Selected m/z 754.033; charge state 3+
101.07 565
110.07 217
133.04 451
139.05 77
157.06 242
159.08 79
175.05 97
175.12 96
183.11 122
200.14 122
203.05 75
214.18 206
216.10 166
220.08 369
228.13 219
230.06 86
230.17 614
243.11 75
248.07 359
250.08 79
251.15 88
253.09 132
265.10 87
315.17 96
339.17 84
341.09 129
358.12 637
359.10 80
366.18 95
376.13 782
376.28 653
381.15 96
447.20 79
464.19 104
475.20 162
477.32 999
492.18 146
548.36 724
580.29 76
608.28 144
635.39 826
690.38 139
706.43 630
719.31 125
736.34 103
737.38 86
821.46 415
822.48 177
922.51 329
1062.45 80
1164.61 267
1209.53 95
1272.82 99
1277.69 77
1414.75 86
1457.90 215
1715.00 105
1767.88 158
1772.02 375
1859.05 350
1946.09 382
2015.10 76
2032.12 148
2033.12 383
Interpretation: C(cam)SQVQQDHLNQTDASATK(tmt)
Match confidence: very strong, 99%
Modifications: carbamidomethylation on C1 and a TMT 6/10/11-plex tag on K18
Molecular formula: C88[13C]4H151N28[15N]O35S
Bond coverage: 13 of 17
Measured neutral mass: 2259.077 Da
Identified fragments: 477.32 y2; 635.39 y4; 376.13 b3; 548.36 y3; 376.28 y1; 358.12 b3-H2O; 706.43 y5; 230.17 cleaved tag; 101.07 imm Q; 133.04 a1; 821.46 y6; 220.08 a2; 248.07 b2; 922.51 y7; 1164.61 y9; 228.13 int QV; 110.07 imm H; 216.10 int SQ; 475.20 b4; 1767.88 y14-H2O; 253.09 int DH; 200.14 int QV-CO; 315.17 int SQV; 381.15 int QDH; 366.18 int DHL; 251.15 int HL; 1414.75 y11; 230.06 b2-H2O; 359.10 b3-NH3; 447.20 a4; 159.08 int AS; 1277.69 y10; 243.11 int NQ

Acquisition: Source species: Homo sapiens. Experimental condition: strain: iPSC line with NKX2-1 GFP and SFTPC tdTomato reporters; material: iPSC-derived alveolar epithelial type 2 cells; genotype: doxycycline-inducible KRAS G12D in AAVS1; extract: whole proteome; tmt mix: doxycycline vs vehicle. Digestion protease: trypsin. Which instrument? Q Exactive HF-X. These are deconvoluted peaks, so an ion of higher charge, the precursor included, can appear at its 1+ m/z.